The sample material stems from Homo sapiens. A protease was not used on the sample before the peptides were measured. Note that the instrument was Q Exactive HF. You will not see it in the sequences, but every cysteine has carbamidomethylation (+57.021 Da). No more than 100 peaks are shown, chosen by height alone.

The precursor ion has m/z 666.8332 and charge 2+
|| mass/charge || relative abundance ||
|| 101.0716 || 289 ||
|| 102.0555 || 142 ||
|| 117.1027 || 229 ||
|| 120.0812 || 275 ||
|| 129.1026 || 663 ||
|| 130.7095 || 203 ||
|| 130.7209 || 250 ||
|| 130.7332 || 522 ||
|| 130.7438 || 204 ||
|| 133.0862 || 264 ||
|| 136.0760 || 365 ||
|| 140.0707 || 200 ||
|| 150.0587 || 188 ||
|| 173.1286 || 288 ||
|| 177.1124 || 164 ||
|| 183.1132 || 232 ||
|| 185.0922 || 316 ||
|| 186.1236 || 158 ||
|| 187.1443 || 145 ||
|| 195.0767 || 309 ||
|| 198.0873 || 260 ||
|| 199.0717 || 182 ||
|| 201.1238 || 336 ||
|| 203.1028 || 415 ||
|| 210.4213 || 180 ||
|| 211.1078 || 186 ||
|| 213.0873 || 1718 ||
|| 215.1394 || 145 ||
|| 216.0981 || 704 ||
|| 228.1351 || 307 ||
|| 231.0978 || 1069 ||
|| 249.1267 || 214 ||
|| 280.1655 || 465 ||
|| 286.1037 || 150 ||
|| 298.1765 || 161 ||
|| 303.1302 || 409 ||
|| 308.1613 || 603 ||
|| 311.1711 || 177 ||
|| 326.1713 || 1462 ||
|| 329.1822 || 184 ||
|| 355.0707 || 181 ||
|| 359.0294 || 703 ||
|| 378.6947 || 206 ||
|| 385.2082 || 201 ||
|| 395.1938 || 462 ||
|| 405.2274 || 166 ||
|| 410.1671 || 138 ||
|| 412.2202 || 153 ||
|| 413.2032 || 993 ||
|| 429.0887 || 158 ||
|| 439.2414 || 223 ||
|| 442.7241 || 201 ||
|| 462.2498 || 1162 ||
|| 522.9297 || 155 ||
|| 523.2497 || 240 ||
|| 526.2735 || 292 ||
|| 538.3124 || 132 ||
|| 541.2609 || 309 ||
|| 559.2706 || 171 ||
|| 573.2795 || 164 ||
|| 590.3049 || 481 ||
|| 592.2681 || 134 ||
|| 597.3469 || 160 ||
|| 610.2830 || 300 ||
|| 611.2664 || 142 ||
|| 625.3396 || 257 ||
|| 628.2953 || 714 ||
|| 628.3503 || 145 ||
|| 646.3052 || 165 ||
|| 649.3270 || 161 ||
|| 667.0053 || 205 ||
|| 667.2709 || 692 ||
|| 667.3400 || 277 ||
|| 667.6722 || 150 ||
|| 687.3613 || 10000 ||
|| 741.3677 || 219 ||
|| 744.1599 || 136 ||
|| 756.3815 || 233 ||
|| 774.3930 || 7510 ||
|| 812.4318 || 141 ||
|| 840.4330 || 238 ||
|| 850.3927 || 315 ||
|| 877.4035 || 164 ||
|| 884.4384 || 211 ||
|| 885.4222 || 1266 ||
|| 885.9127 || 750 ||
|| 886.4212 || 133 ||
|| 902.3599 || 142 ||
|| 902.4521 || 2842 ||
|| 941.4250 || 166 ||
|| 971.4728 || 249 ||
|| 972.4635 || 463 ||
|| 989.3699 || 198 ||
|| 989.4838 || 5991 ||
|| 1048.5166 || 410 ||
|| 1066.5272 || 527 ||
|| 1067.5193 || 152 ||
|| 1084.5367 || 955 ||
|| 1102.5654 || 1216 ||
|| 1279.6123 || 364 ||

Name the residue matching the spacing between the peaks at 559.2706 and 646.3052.
The peaks are 87.0346 apart, matching serine (S) with residue mass 87.0320.

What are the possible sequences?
{"ETLSQSPQGRVM": "99%"}

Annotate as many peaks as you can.
687.3613 y6
774.3930 y7
989.4838 y9
902.4521 y8
213.0873 b2-H2O
326.1713 b3-H2O
885.4222 y8-NH3
1102.5654 y10
462.2498 y4
231.0978 b2
413.2032 b4-H2O
1084.5367 b10
628.2953 b6-H2O
216.0981 internal-SQ
1066.5272 b10-H2O
590.3049 y5
972.4635 y9-NH3
203.1028 a2
303.1302 internal-SQS
201.1238 internal-LS
185.0922 internal-SP
541.2609 b5-H2O
101.0716 imm. Q
173.1286 internal-LS-CO
198.0873 internal-SQ-H2O
971.4728 y9-H2O
756.3815 y7-H2O
183.1132 internal-LS-H2O
439.2414 internal-PQGR
249.1267 y2
884.4384 y8-H2O
378.6947 y7-H2O 2+
442.7241 y8-H2O 2+
150.0587 y1
329.1822 internal-LSQ
311.1711 internal-LSQ-H2O
559.2706 b5
405.2274 y3
646.3052 b6
573.2795 y5-NH3
187.1443 internal-TL-CO
215.1394 internal-TL
102.0555 a1
886.4212 y8-NH3 isotope
538.3124 internal-PQGRV